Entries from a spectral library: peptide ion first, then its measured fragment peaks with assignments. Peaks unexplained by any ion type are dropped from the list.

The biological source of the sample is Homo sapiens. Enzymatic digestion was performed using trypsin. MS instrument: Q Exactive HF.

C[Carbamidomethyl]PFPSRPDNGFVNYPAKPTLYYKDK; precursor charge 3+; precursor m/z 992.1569
230.0957	28	a2
244.1297	64	y2-H2O
258.0877	55	b2
262.1398	300	y2
292.1663	36	internal YK
297.1921	241	internal PAK
390.2321	130	y3
405.1583	444	b3
553.2981	149	y4
578.3196	25	y9^2+
638.2889	155	b11^2+
662.3677	237	y11^2+
679.3096	22	b12-NH3^2+
687.8163	171	b12^2+
716.3599	108	y5
728.3227	23	b6-NH3
736.3260	38	b13-NH3^2+
743.8990	39	y12^2+
744.8334	333	b13^2+
745.3383	355	b6
800.9210	39	y13^2+
817.8583	37	b14-NH3^2+
826.3796	162	b14^2+
850.4516	25	y14^2+
957.4220	170	b8
974.4557	26	b17^2+
986.1489	91	parent-H2O^3+
986.4843	332	parent-NH3^3+
1009.5248	122	y17^2+
1027.5435	781	y8
1115.5475	25	y19^2+
1128.4858	67	b10
1155.6278	143	y9
1226.6726	134	y10
1247.5557	67	a11
1258.5198	28	b11-NH3
1275.5588	190	b11
1285.6495	103	y22^2+
1293.1107	33	b22^2+
1293.6183	65	b22^2+ 13C
1305.7156	39	y11-H2O
1323.7296	999	y11
1374.6307	198	b12
1471.6503	29	b13-NH3
1486.7745	91	y12
1488.6683	243	b13
1600.8456	151	y13
1634.7134	40	b14-NH3
1651.7328	495	b14
Assignment confidence: 0.98

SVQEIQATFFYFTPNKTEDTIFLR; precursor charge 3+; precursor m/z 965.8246
200.1381	38	internal VQ-CO
212.1019	54	internal PN
228.1336	65	internal VQ
230.1128	183	internal QE-CO
240.0971	116	internal QE-H2O
242.1497	71	internal IQ
243.1333	36	internal EI
249.1219	42	internal TF
258.1084	574	internal QE
298.1397	34	b3-NH3
315.1665	397	b3
353.1804	67	internal QEI-H2O
371.1923	227	internal QEI
396.1884	37	internal TFF
416.2103	42	a4
426.1972	124	b4-H2O
435.2719	108	y3
444.2076	717	b4
529.2991	48	a5
539.2787	62	b5-H2O
557.2888	118	b5
649.4022	349	y5
667.3507	188	y11^2+
717.8872	59	y12^2+
764.4386	60	y6
791.4142	56	y13^2+
872.9351	50	y14^2+
873.4444	60	y14^2+ 13C
893.4838	67	y7
946.4707	169	y15^2+
994.5086	190	y8
1020.0015	113	y16^2+
1070.5337	323	y17^2+
1097.5449	143	y18-NH3^2+
1106.0542	441	y18^2+
1161.0854	61	y19-H2O^2+
1161.5795	232	y19-NH3^2+
1170.0948	456	y19^2+
1226.6342	315	y20^2+
1282.1315	60	y21-H2O^2+
1291.1420	185	y21^2+
1291.6482	432	y21^2+ 13C
1333.7123	999	y11
1346.6534	55	y22-NH3^2+
1434.7614	394	y12
1581.8239	326	y13
1744.8916	254	y14
1891.9352	112	y15
2039.0062	64	y16
Assignment confidence: 0.99

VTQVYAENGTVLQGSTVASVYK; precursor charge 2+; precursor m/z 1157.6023
183.1132	148	b2-H2O
201.1231	140	b2
228.1357	92	internal QV
230.1138	92	internal TQ
310.1743	309	y2
311.1720	594	b3-H2O
329.1821	663	b3
400.2560	161	a4
409.2458	112	y3
428.2494	488	b4
492.2439	129	internal TQVY
496.2728	180	y4
567.3126	348	y5
767.4250	137	y7
791.3918	169	b7
911.4832	773	y9
1022.5038	150	y10-NH3
1039.5332	457	y10
1152.6222	999	y11
1251.6875	359	y12
1352.7291	177	y13
1409.7576	545	y14
1523.8025	417	y15
1524.8094	534	y15 13C
1652.8450	496	y16
1723.8914	680	y17
1869.9207	133	y18-NH3
1886.9299	504	y18
Assignment confidence: 0.99

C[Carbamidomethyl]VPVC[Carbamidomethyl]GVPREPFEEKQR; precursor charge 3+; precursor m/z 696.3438
169.1333	138	internal VP-CO
175.1186	87	y1
197.1283	64	internal VP
232.1114	665	a2
260.1061	158	b2
296.1980	88	internal VPV
357.1591	50	b3
431.2750	21	y3
513.2505	13	b9^2+
560.3151	15	y4
658.3393	51	y10^2+
736.3891	108	y12^2+
807.8889	16	y13-NH3^2+
816.4028	325	y13^2+
865.9240	70	y14^2+
905.9433	45	y15-NH3^2+
914.4625	999	y15^2+
933.4808	16	y7
Assignment confidence: 0.99

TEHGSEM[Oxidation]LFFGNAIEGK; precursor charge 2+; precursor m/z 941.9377
130.0863	80	y1-NH3
147.1127	154	y1
186.1244	141	y2-H2O
195.0881	166	internal HG
204.1345	999	y2
243.1089	43	internal GNA
267.1104	54	internal EH
315.1661	801	y3-H2O
319.1378	41	internal FGN
333.1767	934	y3
350.1461	222	b3-H2O
368.1562	835	b3
411.1614	69	internal EHGS
425.1777	258	b4
446.2599	435	y4
512.2119	131	b5
517.2983	320	y5
623.2389	136	b6-H2O
631.3404	144	y6
641.2587	289	b6
688.3643	542	y7
719.3090	174	b13^2+
724.2870	74	b7-CH4SO
788.2851	262	b7
794.8887	338	y15-CH4SO^2+
818.3659	148	y15-NH3^2+
826.8908	613	y15^2+
835.4304	602	y8
837.3791	185	b8-CH4SO
873.3719	64	a8
901.3780	428	b8
909.9346	392	parent-CH4SO^2+
910.4354	492	parent-CH4SO^2+ 13C
932.9326	191	parent-H2O^2+
982.4968	461	y9
1020.4426	70	a9
1048.4347	488	b9
1095.5724	240	y10
1131.5164	136	b10-CH4SO
1167.5059	51	a10
1178.6143	137	y11-CH4SO
1195.5166	247	b10
1242.6155	147	y11
1252.5221	53	b11
1366.5717	147	b12
1371.6588	66	y12
1373.6108	72	b13-CH4SO
1394.6897	122	y13-CH4SO
1437.6263	242	b13
1451.7081	392	y14-CH4SO
1458.6859	154	y13
1486.6946	140	b14-CH4SO
1515.6995	418	y14
1550.7023	224	b14
1615.7296	75	b15-CH4SO
1679.7338	189	b15
Assignment confidence: 0.99